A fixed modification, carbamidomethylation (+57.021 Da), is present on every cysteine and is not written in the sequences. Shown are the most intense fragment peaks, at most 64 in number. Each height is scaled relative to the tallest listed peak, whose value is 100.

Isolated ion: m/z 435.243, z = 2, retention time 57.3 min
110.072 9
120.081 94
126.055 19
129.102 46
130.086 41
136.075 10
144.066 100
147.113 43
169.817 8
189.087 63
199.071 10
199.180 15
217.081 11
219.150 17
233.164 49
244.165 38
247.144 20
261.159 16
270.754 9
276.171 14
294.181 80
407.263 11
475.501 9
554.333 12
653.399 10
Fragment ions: y1 +K at 147.11, y2 +F at 294.18, y3 +I at 407.26, y4 +F at 554.33, y5 +V at 653.40, b2 +DT at 217.08, y1-H2O at 129.10, y1-NH3 at 130.09, y2-H2O at 276.17, b2-H2O at 199.07, a2 at 189.09, int VF-CO at 219.15, int FI-CO at 233.16, int VF at 247.14, int FI at 261.16, Imm-F at 120.08
Proposed sequence: DTVFIFK (prob. 0.99)
PTMs: none; Formula: C43H64N8O11; Monoisotopic mass: 868.4695 Da; Share of listed intensity explained: 71%; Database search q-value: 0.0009; Precursor neutral mass: 868.471 Da; Order not fixed by the main ion series: D1-T2

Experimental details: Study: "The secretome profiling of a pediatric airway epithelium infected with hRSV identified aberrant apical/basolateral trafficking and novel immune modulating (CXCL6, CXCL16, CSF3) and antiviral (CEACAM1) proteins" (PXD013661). The biological source of the sample is Homo sapiens. The sample: material: well-differentiated pediatric bronchial epithelial cell culture secretome; time: 96 hours post-infection. The digest was prepared with trypsin. The mass spectrometer used was Q Exactive, with HCD as the fragmentation method.